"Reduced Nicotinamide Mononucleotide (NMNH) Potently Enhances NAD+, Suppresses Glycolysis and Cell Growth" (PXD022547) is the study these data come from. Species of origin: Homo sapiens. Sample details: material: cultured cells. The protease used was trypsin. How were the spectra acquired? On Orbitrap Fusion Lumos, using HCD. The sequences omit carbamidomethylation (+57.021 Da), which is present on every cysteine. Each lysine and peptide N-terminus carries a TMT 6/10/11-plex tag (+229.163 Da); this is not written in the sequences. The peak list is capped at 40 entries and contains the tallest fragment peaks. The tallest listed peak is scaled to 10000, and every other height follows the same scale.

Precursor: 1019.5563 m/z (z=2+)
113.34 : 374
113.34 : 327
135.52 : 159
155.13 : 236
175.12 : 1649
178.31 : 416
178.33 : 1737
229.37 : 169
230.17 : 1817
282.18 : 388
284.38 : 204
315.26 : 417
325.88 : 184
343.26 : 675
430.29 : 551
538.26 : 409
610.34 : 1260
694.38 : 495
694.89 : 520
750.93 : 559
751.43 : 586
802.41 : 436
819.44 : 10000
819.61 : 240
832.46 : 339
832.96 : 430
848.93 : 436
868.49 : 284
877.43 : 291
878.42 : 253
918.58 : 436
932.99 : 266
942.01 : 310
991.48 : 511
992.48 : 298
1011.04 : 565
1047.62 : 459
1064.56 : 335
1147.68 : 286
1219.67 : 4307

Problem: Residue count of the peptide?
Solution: 14 amino acid residues.

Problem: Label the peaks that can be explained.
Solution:
- 175.12: y1
- 538.26: y4
- 819.44: y7
- 991.48: y9
- 343.26: b1
- 430.29: b2
- 918.58: b4
- 1047.62: b5
- 1219.67: b7
- 610.34: b7 2+
- 694.38: b9 2+
- 750.93: b10 2+
- 832.46: b11 2+
- 802.41: y7-NH3
- 315.26: a1
- 1011.04: prec-NH3 2+
- 282.18: int PAI
- 230.17: tag ion
- 694.89: b9 2+ 13C
- 751.43: b10 2+ 13C
- 832.96: b11 2+ 13C

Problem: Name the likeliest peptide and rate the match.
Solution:
- LSMKEGDPAIYAER (prob. 99%)

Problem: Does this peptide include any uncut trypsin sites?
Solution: 1 in total, after K4.

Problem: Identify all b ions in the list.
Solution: b1, b2, b4, b5, b7, b9, b10 and b11.

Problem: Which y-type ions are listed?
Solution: y1, y4, y7 and y9.

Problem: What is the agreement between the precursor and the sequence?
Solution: Referenced to the computed m/z of 1019.5558, the error is +0.5 ppm.